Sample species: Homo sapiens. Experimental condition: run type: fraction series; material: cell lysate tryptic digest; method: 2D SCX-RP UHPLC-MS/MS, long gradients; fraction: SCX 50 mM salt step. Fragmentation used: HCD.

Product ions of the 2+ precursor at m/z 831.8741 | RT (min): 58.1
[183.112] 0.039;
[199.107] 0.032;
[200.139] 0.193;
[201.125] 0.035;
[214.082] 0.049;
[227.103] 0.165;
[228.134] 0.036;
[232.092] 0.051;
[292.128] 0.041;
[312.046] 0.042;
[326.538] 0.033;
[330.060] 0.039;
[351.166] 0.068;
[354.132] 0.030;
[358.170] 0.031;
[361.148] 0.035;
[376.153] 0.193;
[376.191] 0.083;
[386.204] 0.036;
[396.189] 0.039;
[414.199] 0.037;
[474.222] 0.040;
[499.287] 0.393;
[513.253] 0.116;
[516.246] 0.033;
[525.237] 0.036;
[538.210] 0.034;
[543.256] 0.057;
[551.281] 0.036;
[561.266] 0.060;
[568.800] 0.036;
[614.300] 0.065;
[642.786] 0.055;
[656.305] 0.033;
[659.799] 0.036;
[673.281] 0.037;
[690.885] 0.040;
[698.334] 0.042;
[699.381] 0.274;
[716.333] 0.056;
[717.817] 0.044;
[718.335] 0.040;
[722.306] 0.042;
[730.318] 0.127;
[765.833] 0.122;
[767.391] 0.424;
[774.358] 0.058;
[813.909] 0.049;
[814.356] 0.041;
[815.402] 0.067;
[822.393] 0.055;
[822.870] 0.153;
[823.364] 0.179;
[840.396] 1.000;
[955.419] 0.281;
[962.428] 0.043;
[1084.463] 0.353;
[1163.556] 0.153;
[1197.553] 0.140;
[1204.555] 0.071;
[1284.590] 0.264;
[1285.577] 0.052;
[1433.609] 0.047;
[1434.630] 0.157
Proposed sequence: SSGFSLEDPQ(deam)THSNR
Chance of being right: 0.99
Modified residues: deamidation on Q10 | Elemental formula: C68H103N21O28 | Mass error: +3.3 ppm | Backbone bonds with an ion: 9 of 14 | Order taken from the database: S1-G3, P9-Q10, S13-R15
Fragment matches:
- 183.112: SL-H2O internal
- 199.107: PQ(deam)-CO internal
- 201.125: SL internal
- 214.082: b3-H2O
- 227.103: PQ(deam) internal
- 232.092: b3
- 292.128: SGF internal
- 361.148: b4-H2O
- 376.191: y3
- 513.253: y4
- 561.266: b6-H2O
- 614.300: y5
- 642.786: y11²⁺
- 716.333: y12²⁺
- 822.393: y7-H2O
- 822.870: precursor-H2O²⁺
- 823.364: precursor-NH3²⁺
- 840.396: y7
- 955.419: y8
- 1084.463: y9
- 1197.553: y10
- 1284.590: y11